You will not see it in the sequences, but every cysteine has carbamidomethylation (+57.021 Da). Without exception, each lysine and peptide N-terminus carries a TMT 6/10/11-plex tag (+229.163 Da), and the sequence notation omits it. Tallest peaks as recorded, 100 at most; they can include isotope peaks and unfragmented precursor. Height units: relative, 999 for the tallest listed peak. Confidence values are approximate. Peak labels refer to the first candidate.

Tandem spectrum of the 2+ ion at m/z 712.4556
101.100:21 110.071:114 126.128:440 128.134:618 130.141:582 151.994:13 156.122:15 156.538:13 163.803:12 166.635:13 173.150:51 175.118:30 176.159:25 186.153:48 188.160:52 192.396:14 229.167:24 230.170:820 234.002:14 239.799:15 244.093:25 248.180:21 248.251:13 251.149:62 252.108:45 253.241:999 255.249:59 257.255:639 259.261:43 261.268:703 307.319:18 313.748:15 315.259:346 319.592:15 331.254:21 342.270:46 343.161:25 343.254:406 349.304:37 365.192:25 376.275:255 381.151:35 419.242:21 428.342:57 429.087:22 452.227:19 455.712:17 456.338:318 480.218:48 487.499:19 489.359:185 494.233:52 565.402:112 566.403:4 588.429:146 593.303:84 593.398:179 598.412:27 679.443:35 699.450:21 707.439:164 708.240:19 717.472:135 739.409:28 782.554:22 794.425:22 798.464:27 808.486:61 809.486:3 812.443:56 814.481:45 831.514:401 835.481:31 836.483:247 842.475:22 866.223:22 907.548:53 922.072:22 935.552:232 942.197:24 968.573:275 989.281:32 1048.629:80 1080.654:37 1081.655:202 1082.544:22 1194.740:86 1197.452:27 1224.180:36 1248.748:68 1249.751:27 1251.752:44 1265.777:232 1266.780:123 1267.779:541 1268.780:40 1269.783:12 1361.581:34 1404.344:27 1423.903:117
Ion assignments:
376.275: y(1)
489.359: y(2)
588.429: y(3)
717.472: y(4)
831.514: y(5)
968.573: y(6)
1081.655: y(7)
343.254: b(1)
456.338: b(2)
593.398: b(3)
707.439: b(4)
836.483: b(5)
935.552: b(6)
1048.629: b(7)
814.481: y(5)-NH3
315.259: a(1)
428.342: a(2)
565.402: a(3)
679.443: a(4)
808.486: a(5)
1423.903: p
343.161: int(NEV)
365.192: int(LHN)
381.151: int(HNE)
480.218: int(HNEV)
494.233: int(LHNE)
110.071: imm H
230.170: cleaved tag
126.128: reporter
128.134: reporter
130.141: reporter
566.403: a(3) isotope
809.486: a(5) isotope
Candidate: ILHNEVLK
How sure: 0.99
Formula: C60[13C]8H116N14[15N]2O16; Calculated monoisotopic mass: 1422.8964 Da; Mass error: +0.2 ppm; Observed mass: 1422.897 Da

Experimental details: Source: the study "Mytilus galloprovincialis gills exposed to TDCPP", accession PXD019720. Source organism: Mytilus galloprovincialis. Sample conditions: run type: fraction series; material: gills; mixed conditions: control, solvent control (acetone) and TDCPP 10 µg/L at 7 and 28 days; extract: high pH reversed-phase peptide fraction; fraction: fraction 6. Proteins were digested with trypsin. Instrument of acquisition: LTQ Orbitrap Elite.